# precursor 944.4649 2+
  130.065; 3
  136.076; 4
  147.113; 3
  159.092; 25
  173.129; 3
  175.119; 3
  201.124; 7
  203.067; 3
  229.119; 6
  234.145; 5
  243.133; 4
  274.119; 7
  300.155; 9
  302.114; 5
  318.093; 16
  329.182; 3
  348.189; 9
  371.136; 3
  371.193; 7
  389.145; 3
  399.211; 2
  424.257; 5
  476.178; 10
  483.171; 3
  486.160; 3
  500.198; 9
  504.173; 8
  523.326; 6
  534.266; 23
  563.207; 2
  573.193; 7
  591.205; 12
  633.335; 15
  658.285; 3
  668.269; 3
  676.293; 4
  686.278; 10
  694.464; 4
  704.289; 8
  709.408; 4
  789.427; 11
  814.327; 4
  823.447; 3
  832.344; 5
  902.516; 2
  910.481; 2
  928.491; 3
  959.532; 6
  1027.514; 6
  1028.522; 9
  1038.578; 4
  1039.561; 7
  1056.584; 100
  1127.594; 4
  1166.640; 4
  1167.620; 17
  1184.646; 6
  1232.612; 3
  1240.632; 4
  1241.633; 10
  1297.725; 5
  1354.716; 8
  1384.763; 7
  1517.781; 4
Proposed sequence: SDDWSLQPGLGVVWNSK - 0.99
Theoretical neutral mass: 1886.9163 Da
From protein: MipA/OmpV family protein (GPY51_02305, A0A6L9JMX4)
Protein positions: 153-169
Organism: Photorhabdus laumondii
Measured neutral mass: 1886.915 Da
Labelled peaks: y1 at 147.113, Imm-W at 159.092, internal-SL-CO at 173.129, internal-SL at 201.124, b2 at 203.067, y2 at 234.145, internal-WS at 274.119, internal-DW at 302.114, b3 at 318.093, internal-SLQ at 329.182, y3 at 348.189, internal-DWS-H2O at 371.136, internal-DWS at 389.145, internal-PGLGV at 424.257, a4 at 476.178, b4-H2O at 486.160, b4 at 504.173, internal-PGLGVV at 523.326, y4 at 534.266, a5 at 563.207, b5-H2O at 573.193, b5 at 591.205, y5 at 633.335, a6 at 676.293, b6-H2O at 686.278, b6 at 704.289, y7 at 789.427, b7 at 832.344, y8 at 902.516, y9 at 959.532, y10-H2O at 1038.578, y10-NH3 at 1039.561, y10 at 1056.584, y11-H2O at 1166.640, y11-NH3 at 1167.620, y11 at 1184.646, y12 at 1297.725, y13 at 1384.763

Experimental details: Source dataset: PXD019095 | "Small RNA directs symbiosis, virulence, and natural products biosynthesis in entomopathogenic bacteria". Sample species: Photorhabdus laumondii. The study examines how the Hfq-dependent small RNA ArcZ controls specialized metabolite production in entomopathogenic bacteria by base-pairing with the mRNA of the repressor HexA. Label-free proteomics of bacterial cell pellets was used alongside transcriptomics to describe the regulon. The enzyme used for digestion was trypsin. The peptides were measured on Q Exactive.